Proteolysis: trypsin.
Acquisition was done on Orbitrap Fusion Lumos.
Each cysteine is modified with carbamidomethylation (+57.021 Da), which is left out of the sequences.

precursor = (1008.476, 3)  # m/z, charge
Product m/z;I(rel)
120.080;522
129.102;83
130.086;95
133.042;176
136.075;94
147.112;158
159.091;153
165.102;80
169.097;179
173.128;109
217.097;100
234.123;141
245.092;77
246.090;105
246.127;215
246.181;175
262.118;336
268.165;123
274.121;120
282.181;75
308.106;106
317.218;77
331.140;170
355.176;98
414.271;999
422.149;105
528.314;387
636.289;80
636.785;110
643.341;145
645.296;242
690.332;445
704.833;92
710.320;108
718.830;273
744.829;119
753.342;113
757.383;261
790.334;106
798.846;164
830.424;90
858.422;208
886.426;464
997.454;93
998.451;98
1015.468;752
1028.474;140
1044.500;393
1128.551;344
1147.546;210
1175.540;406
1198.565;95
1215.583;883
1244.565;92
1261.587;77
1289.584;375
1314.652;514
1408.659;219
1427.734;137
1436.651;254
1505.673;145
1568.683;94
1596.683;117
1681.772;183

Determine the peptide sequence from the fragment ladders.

At charge 3+, a precursor m/z of 1008.476 gives a neutral mass of 3022.406 Da.

y ladder from the C-terminus, baseline water + proton = 19.018:
y1 147.112: +128.094 = K
y2 246.181: +99.069 = V
y3 317.218: +71.037 = A
y4 414.271: +97.053 = P
y5 528.314: +114.043 = N
y6 643.341: +115.027 = D
y7 757.383: +114.042 = N
y8 886.426: +129.043 = E
y9 1015.468: +129.042 = E
y10 1128.551: +113.083 = L/I
y11 1215.583: +87.032 = S
y12 1314.652: +99.069 = V
y13 1427.734: +113.082 = L/I
MH+ - last y ion: 1595.68 = an unassigned stretch

We read the b series from the N-terminus, starting from a proton (1.007):
b2 262.118: +261.111 = a gap that fits F + N (order open)
b 690.332: +428.214 = an unassigned stretch
b 858.422: +168.090 = a gap that fits A + P (order open)
b 1044.500: +186.078 = W
b 1175.540: +131.040 = M
b 1289.584: +114.044 = N
b 1436.651: +147.067 = F
b 1596.683: +160.032 = C(+57.02)

What the steps support is [gap 261.111][gap 428.214][gap 168.090]WMNFCLVSLEENDNPAVK; they leave the rest open. I and L are not distinguished.

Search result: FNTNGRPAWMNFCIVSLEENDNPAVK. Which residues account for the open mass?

261.111: FN, 261.111 by calculation
428.214: TNGR, 428.213 by calculation
168.090: PA, 168.090 by calculation
The peptide's calculated mass is 3022.407 Da.

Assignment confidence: 99%
Peak assignments:
414.271,y4
1215.583,y11
1015.468,y9
120.080,imm. F
1314.652,y12
886.426,y8
690.332,b6
1175.540,b10
1044.500,b9
528.314,y5
1289.584,b11
1128.551,y10
262.118,b2
718.830,b12++
757.383,y7
1436.651,b12
645.296,b11++
1408.659,a12
246.127,int. CI-CO
1147.546,a10
858.422,b8
169.097,int. PA
133.042,imm. C(cam)
246.181,y2
798.846,b13++
147.112,y1
159.091,imm. W
643.341,y6
234.123,a2
1427.734,y13
268.165,int. PAV
274.121,int. CI
1596.683,b13
636.785,b11-NH3++
710.320,b12-NH3++
790.334,b13-NH3++
308.106,int. FC
246.090,int. MN
422.149,int. NFC
355.176,int. PAW
998.451,y9-H2O iso1
1198.565,y11-NH3
130.086,y1-NH3
1568.683,a13
997.454,y9-H2O
830.424,a8
129.102,y1-H2O
636.289,b11-H2O++
245.092,b2-NH3
1261.587,a11
317.218,y3